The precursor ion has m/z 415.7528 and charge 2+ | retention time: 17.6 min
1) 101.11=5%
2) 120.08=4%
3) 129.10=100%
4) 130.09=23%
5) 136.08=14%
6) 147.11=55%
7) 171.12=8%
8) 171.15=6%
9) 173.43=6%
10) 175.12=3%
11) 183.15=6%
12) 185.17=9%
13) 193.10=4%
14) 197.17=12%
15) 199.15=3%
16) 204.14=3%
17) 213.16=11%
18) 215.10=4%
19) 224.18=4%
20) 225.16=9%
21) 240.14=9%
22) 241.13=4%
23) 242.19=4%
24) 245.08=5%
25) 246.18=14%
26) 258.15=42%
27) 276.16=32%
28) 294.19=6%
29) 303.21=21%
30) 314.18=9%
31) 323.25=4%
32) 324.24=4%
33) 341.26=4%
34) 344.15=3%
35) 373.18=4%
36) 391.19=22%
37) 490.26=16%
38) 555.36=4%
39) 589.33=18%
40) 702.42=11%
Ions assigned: 147.11 is y1 +K, 276.16 is y2 +E, 391.19 is y3 +D, 490.26 is y4 +V, 589.33 is y5 +V, 702.42 is y6 +L, 242.19 is b2 +KL, 341.26 is b3 +V, 555.36 is b5 +VD, 129.10 is y1-H2O, 130.09 is y1-NH3, 258.15 is y2-H2O, 373.18 is y3-H2O, 224.18 is b2-H2O, 225.16 is b2-NH3, 323.25 is b3-H2O, 324.24 is b3-NH3, 101.11 is a1, 171.15 is internal VV-CO, 185.17 is internal LV-CO, 199.15 is internal VV, 213.16 is internal LV, 215.10 is internal VD, 245.08 is internal DE, 314.18 is internal VVD, 344.15 is internal VDE
Call: KLVVDEK 99%
PTMs: none
Formula: C37H67N9O12
Calculated monoisotopic mass: 829.4909 Da
Error: +0.2 ppm
Cleavages seen: 6 of 6
Protein match: CinA-like protein (FN1929, Q8RHR9)
Residues: 88-94
Protein's organism: Fusobacterium nucleatum
Neutral mass: 829.491 Da
Order taken from the database: none

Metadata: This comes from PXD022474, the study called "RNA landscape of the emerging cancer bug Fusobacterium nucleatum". The material is from Fusobacterium nucleatum subsp. nucleatum ATCC 23726. Cleavage enzyme: trypsin. MS instrument: Orbitrap Fusion | fragmentation: HCD.